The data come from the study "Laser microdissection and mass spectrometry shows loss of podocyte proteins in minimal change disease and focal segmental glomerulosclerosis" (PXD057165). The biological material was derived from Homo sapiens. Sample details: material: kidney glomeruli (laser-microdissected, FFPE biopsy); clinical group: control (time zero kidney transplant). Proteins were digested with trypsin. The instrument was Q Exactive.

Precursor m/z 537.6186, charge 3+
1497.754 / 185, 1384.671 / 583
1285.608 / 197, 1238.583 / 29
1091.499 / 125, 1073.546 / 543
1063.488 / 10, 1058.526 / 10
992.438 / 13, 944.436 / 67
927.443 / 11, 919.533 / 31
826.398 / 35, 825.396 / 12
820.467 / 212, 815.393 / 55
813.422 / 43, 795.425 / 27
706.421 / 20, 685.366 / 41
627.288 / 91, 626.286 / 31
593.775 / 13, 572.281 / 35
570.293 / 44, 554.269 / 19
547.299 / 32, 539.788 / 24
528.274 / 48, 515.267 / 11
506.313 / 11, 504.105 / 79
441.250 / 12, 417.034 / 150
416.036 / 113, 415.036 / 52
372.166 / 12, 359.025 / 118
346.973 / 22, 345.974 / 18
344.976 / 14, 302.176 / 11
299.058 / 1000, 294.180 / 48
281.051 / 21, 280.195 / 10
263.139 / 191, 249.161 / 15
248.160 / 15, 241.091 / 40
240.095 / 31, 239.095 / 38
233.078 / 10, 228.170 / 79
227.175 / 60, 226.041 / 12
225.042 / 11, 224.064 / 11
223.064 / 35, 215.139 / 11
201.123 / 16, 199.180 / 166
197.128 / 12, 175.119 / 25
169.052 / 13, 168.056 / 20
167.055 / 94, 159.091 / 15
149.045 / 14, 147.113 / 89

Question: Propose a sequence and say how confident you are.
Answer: LLVVDRETDEFFK 0.99

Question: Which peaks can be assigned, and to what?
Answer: y1 (147.113), a2 (199.180), b2 (227.175), y2 (294.180), y3 (441.250), y4 (570.293), y9++ (593.775), y10 (1285.608), y11 (1384.671), y12 (1497.754)

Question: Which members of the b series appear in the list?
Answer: b2.

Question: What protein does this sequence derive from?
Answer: Na(+)/H(+) exchange regulatory cofactor NHE-RF1 (NHERF1, O14745), residues 228 to 240.

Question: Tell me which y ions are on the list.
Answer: y1, y2, y3, y4, y9, y10, y11 and y12.

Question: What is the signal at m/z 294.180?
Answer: The identity of the m/z 294.180 peak is y2: the last 2 residues (FK), charge 1+.